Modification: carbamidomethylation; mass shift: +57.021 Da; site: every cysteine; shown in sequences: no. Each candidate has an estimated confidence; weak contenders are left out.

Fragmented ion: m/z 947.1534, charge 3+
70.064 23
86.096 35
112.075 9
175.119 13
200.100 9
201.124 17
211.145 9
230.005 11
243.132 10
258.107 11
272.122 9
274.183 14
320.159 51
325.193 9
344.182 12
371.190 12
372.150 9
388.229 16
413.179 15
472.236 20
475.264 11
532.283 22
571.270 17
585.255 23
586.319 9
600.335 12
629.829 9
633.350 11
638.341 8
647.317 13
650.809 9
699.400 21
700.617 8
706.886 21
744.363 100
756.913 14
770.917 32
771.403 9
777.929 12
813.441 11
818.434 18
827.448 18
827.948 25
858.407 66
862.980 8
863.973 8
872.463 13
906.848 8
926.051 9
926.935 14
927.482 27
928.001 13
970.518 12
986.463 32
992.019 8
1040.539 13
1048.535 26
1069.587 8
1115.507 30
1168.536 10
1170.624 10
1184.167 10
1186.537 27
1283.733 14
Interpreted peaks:
- 70.06: Imm-P
- 86.10: Imm-L/I
- 175.12: y1
- 201.12: internal VT
- 243.13: internal IE
- 258.11: internal EQ
- 272.12: internal VGD
- 274.18: y2
- 344.18: internal TLE
- 371.19: internal IEQ
- 372.15: internal EQN
- 388.23: y3
- 472.24: internal TLEQ
- 475.26: y4
- 532.28: y5
- 585.26: y11-NH3++
- 600.34: b5
- 633.35: b12-H2O++
- 647.32: y6
- 699.40: b6
- 706.89: b13++
- 744.36: y7
- 770.92: b14++
- 827.45: b15++
- 827.95: b15++ M+1
- 858.41: y8
- 862.98: b16++
- 927.48: b17++
- 970.52: b9
- 986.46: y9
- 1048.54: b19++
- 1069.59: b10
- 1115.51: y10
- 1168.54: y11-H2O
- 1170.62: b11
- 1186.54: y11
- 1283.73: b12
Best match: TKIEQVGDVVTLEQLAEQNPDGSNVR
Posterior probability: 0.99
Alternative assignments: none
Elemental formula: C119H199N35O45; Monoisotopic mass: 2838.4359 Da; Explained intensity: 70%; Bond coverage: 19 of 25; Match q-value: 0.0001; Taxon: Haloferax mediterranei; Measured neutral mass: 2838.438 Da; Order not shown by the fragments: T1-Q5, G7-V9

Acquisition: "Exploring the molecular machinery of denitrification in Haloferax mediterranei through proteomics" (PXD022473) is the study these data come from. The sample was sourced from Haloferax mediterranei ATCC 33500. Conditions of this sample: strain: R-4 (ATCC 33500); material: membrane fraction (detergent micelles); genotype: wild type; treatment: anaerobic with 50 mM nitrate (denitrifying); time: 6 days anaerobic incubation; medium: 20% salt water with 0.5% yeast extract; extract: Triton X-100 solubilised membrane proteins; method: reversed-phase peptide LC, positive ESI QTOF, Auto MS/MS. The peptides come from proteins digested with trypsin. MS2 fragmentation method: CID.